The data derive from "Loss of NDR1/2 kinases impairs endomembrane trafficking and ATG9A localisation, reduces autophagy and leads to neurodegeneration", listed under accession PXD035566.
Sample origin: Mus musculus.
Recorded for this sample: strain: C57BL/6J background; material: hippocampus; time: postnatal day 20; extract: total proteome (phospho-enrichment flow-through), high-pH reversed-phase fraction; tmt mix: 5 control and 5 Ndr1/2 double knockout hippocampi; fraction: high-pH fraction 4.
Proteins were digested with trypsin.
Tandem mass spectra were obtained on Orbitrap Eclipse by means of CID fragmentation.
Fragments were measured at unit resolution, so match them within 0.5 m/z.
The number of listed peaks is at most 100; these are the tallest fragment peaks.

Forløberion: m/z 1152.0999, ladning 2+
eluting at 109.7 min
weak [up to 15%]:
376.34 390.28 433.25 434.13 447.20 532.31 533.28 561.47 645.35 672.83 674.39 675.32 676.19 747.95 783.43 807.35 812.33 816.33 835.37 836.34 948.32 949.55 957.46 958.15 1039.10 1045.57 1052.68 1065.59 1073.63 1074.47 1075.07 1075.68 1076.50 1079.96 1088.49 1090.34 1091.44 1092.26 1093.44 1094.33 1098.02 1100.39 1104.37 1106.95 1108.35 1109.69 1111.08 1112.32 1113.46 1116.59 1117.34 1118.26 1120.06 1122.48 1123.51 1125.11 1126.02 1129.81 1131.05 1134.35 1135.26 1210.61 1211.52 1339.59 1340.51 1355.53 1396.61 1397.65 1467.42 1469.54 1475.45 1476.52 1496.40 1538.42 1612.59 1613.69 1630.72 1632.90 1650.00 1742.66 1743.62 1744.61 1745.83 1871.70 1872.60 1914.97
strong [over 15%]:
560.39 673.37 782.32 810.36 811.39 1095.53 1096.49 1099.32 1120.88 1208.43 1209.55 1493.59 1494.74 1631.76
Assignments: y1 at 376.34, y2 at 433.25, y4 at 675.32, y5 at 835.37, y7 at 1095.53, y9 at 1339.59, y10 at 1396.61, y11 at 1493.59, y12 at 1630.72, y15²⁺ at 957.46, b2 at 447.20, b3 at 560.39, b4 at 673.37, b5 at 810.36, b8 at 1093.44, b9 at 1208.43, b10 at 1355.53, y12-NH3 at 1613.69, a3 at 532.31, a4 at 645.35, a5 at 782.32, b3 iso1 at 561.47, b4 iso1 at 674.39, y4 iso1 at 676.19, b5 iso1 at 811.39, y5 iso1 at 836.34, y9 iso1 at 1340.51
Sequences that fit:
* [TMT6plex]-C[Carbamidomethyl]GIIHPGEDFLC[Carbamidomethyl]LEGK[TMT6plex]	0.50
* [TMT6plex]-C[Carbamidomethyl]GILHPGEDFLC[Carbamidomethyl]LEGK[TMT6plex]	0.50
Measured neutral mass: 2302.185 Da